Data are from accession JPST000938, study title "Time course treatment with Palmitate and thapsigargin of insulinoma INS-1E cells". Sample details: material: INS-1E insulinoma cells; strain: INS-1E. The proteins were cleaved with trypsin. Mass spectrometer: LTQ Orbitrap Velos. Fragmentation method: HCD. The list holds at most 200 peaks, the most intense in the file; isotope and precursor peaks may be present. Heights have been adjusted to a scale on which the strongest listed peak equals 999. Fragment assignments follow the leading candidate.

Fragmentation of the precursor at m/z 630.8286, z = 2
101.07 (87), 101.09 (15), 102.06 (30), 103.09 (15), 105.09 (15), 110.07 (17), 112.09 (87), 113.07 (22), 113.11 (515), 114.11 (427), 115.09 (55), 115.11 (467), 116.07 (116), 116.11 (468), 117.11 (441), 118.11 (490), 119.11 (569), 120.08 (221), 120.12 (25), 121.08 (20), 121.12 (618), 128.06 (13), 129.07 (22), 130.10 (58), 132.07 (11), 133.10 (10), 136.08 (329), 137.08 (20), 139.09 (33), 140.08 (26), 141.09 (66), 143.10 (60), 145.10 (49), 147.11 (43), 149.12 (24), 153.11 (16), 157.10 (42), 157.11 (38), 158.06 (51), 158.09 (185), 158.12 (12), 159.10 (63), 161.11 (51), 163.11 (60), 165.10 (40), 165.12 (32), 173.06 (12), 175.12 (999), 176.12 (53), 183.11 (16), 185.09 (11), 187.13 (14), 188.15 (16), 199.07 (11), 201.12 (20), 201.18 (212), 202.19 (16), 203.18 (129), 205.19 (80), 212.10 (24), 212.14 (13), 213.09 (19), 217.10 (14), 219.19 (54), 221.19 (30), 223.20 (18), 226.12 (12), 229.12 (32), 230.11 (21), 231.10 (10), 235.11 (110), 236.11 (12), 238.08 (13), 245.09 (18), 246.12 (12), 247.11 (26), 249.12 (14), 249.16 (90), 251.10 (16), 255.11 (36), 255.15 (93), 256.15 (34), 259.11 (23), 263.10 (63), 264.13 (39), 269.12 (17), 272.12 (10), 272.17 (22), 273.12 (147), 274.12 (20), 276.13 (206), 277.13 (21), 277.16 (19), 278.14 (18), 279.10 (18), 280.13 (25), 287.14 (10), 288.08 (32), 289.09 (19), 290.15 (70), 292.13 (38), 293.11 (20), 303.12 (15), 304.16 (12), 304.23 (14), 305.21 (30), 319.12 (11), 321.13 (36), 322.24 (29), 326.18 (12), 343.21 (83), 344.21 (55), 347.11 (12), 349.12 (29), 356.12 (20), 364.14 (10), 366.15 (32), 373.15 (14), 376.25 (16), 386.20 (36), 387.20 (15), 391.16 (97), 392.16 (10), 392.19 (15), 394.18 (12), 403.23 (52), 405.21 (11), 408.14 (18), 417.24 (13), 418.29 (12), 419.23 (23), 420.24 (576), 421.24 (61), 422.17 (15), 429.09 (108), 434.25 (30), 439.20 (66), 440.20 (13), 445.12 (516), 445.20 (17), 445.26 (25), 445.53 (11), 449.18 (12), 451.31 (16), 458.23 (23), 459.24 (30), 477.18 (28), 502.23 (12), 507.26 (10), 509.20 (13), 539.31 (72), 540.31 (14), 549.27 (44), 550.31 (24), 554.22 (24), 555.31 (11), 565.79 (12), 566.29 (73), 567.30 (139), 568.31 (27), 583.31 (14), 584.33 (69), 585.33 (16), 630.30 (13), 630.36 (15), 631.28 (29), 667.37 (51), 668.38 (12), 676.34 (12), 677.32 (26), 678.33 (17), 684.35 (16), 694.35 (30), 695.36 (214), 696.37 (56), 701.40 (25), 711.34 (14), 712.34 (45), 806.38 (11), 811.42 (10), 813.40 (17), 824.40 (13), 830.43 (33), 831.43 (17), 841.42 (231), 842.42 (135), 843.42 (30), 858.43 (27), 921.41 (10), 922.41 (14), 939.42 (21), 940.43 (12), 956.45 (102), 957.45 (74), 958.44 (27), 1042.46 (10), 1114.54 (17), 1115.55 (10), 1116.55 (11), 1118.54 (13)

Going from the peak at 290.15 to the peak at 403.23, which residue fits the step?
The two peaks differ by 113.08; this matches leucine or isoleucine (L/I), residue mass 113.08.

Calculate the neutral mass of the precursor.
Applying (m/z − 1.00728) × 2 yields 1259.643 Da.

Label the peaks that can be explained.
101.07 (Q immonium); 112.09 (R-NH3 immonium); 113.11 (reporter); 114.11 (reporter); 115.11 (reporter); 116.11 (reporter); 117.11 (reporter); 118.11 (reporter); 119.11 (reporter); 120.12 (reporter); 121.12 (reporter); 136.08 (Y immonium); 137.08 (Y immonium M+1); 157.11 (y1-H2O); 158.09 (y1-NH3); 175.12 (y1); 176.12 (y1 M+1); 201.12 (int(ID-CO)); 229.12 (int(ID)); 249.16 (int(YI-CO)); 264.13 (int(QY-CO)); 273.12 (y2-NH3); 276.13 (int(FQ)); 277.13 (int(FQ) M+1); 277.16 (int(YI)); 290.15 (y2); 292.13 (int(QY)); 305.21 (intact tag); 386.20 (y3-NH3); 387.20 (y3-NH3 M+1); 403.23 (y3); 405.21 (int(QYI)); 420.24 (b1); 421.24 (b1 M+1); 439.20 (int(FQY)); 440.20 (int(FQY) M+1); 539.31 (a2); 540.31 (a2 M+1); 549.27 (y4-NH3); 566.29 (y4); 567.30 (b2); 568.31 (b2 M+1); 667.37 (a3); 668.38 (a3 M+1); 676.34 (y5-H2O); 677.32 (y5-NH3); 678.33 (y5-NH3 M+1); 694.35 (y5); 695.36 (b3); 696.37 (b3 M+1); 824.40 (y6-NH3); 830.43 (a4); 831.43 (a4 M+1); 841.42 (y6); 842.42 (y6 M+1); 843.42 (y6 M+2); 858.43 (b4)

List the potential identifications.
(+304.21)-DFQYIDR
Match confidence: 0.99
Competing matches: none

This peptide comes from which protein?
Epsin-2 (Epn2, Q9Z1Z3, Rattus norvegicus), residues 108 to 114 (other genes whose proteins hold it: 1).